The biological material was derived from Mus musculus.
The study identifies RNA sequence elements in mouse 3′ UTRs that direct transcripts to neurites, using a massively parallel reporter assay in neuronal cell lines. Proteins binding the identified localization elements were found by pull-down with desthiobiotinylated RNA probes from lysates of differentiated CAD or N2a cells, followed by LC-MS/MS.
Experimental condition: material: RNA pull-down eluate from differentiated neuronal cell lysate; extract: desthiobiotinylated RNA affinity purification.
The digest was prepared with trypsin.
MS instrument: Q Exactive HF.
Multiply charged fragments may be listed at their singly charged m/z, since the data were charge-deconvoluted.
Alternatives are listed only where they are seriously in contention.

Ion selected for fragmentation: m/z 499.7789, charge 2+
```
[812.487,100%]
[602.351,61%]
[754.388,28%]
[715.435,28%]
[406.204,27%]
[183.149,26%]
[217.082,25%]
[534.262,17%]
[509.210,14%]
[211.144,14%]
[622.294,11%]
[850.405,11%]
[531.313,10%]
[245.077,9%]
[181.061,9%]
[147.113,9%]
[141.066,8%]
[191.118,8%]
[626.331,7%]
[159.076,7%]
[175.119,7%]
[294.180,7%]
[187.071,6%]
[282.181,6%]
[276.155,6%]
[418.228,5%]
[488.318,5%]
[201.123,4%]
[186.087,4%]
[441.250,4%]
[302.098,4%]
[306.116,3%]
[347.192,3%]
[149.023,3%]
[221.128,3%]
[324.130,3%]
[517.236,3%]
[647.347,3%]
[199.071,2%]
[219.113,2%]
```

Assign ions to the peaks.
m/z 147.113: y1
m/z 159.076: a2
m/z 183.149: internal PL-CO
m/z 187.071: b2
m/z 211.144: internal PL
m/z 276.155: y2
m/z 282.181: internal PLA
m/z 347.192: y3
m/z 418.228: y4
m/z 531.313: y5
m/z 602.351: y6
m/z 715.435: y7
m/z 812.487: y8

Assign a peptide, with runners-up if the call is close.
ADPLALAAEK
Assignment confidence: 0.99

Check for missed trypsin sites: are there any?
Count: 0.

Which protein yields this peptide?
Mitochondrial 10-formyltetrahydrofolate dehydrogenase (Aldh1l2, Q8K009), residues 61 to 70.

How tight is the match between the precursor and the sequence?
Against the calculated m/z of 499.7795, the error is -1.2 ppm.